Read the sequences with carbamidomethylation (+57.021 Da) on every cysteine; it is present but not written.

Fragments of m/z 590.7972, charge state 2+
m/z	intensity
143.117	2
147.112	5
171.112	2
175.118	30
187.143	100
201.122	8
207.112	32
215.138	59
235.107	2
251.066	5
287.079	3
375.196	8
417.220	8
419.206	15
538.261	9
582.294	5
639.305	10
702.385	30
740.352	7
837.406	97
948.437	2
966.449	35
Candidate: TLEPTTYAER
How sure: 0.99
Competing matches: -
Molecular formula: C51H81N13O19
Monoisotopic mass: 1179.5772 Da
Intensity explained: 85%
Observed mass: 1179.580 Da
Order not shown by the fragments: T1-L2, A8-E9
Assigned peaks:
| m/z | ion |
|---|---|
| 175.118 | y1 |
| 187.143 | a2 |
| 207.112 | YA-CO internal |
| 215.138 | b2 |
| 235.107 | YA internal |
| 375.196 | y3 |
| 419.206 | y7++ |
| 538.261 | y4 |
| 639.305 | y5 |
| 740.352 | y6 |
| 837.406 | y7 |
| 948.437 | y8-H2O |
| 966.449 | y8 |

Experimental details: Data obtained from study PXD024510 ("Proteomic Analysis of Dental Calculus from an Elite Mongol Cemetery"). Conditions of this sample: organism: Homo sapiens; material: dental calculus (archaeological); extract: SP3 protein extraction, trypsin digest. The enzyme used for digestion was trypsin. MS instrument: Q Exactive.